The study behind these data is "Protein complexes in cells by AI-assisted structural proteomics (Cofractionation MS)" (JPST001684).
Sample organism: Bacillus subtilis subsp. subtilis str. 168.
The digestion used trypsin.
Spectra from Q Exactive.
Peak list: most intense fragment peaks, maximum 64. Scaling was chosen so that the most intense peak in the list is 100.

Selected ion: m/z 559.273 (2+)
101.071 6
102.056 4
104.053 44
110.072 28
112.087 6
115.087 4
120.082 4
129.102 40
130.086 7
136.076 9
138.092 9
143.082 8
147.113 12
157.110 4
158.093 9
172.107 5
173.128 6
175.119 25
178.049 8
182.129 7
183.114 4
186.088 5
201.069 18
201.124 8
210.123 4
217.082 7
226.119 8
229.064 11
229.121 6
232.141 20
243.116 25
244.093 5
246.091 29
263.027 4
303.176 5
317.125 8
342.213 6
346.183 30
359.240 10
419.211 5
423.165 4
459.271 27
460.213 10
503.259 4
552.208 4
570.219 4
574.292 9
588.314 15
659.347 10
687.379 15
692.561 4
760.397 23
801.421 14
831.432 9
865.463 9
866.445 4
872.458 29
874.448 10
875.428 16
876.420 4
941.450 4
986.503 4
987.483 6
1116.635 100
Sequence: MNANEVIGNR
Probability correct: 0.98
Modified residues: none; Calculated monoisotopic mass: 1116.5346 Da; Backbone bonds with an ion: 7 of 9; Taxon: Bacillus subtilis; Neutral mass: 1116.531 Da
Assigned peaks:
m/z 175.119: y1
m/z 346.183: y3
m/z 459.271: y4
m/z 687.379: y6
m/z 801.421: y7
m/z 872.458: y8
m/z 986.503: y9
m/z 246.091: b2
m/z 317.125: b3
m/z 157.110: y1-H2O
m/z 158.093: y1-NH3
m/z 229.064: b2-NH3
m/z 102.056: Imm-E
m/z 104.053: Imm-M
m/z 112.087: Imm-R-NH3